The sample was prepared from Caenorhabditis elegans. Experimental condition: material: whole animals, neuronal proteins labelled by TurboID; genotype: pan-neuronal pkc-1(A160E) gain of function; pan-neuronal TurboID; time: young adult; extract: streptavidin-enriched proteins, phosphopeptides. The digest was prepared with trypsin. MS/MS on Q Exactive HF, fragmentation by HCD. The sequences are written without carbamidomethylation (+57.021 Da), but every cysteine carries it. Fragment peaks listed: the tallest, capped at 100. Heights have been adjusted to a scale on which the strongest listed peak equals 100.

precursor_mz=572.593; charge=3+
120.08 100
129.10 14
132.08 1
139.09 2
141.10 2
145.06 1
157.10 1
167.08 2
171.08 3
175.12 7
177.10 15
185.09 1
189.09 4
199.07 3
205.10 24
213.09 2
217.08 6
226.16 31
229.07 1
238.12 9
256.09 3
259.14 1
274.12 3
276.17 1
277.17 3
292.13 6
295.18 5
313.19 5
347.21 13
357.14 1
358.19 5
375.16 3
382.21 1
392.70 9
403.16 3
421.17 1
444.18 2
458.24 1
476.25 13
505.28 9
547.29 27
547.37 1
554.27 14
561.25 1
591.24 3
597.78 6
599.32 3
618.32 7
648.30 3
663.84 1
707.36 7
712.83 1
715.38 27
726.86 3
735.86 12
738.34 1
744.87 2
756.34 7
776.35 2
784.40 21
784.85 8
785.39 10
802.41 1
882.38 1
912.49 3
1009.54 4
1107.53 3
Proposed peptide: FGSETSPKS[Phospho]PAAEATR
Estimated probability: 99%
Modified residues: phosphorylation on S9; Molecular formula: C69H111N20O29P; Theoretical neutral mass: 1714.7563 Da; Bonds covered: 14 of 15; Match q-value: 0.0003; Taxon: Caenorhabditis elegans; Neutral mass: 1714.757 Da
Peak annotations: y1 (175.12), y2 (276.17), y3 (347.21), y4 (476.25), y5 (547.29), y6 (618.32), y7 (715.38), y7(2+) (358.19), y8 (882.38), y10 (1107.53), y10(2+) (554.27), y11(2+) (597.78), y12(2+) (648.30), y13(2+) (712.83), y14(2+) (756.34), y15(2+) (784.85), b2 (205.10), b3 (292.13), b4 (421.17), y2-17 (259.14), y4-18 (458.24), y8-98 (784.40), y8-98(2+) (392.70), y9-98 (912.49), y10-98 (1009.54), y10-98(2+) (505.28), y12-98(2+) (599.32), y13-98(2+) (663.84), y14-98(2+) (707.36), y15-98(2+) (735.86), y15-17(2+) (776.35), b3-18 (274.12), b4-18 (403.16), b6-18 (591.24), a2 (177.10), internal GS (145.06), internal SP-28 (157.10), internal SP-18 (167.08), internal TS-18 (171.08), internal SP (185.09), internal TS (189.09), internal SE-18 (199.07), internal SE (217.08), internal PK (226.16), internal SPK-18 (295.18), internal SPK (313.19), internal PKS[Phospho]PA (561.25), immonium F (120.08)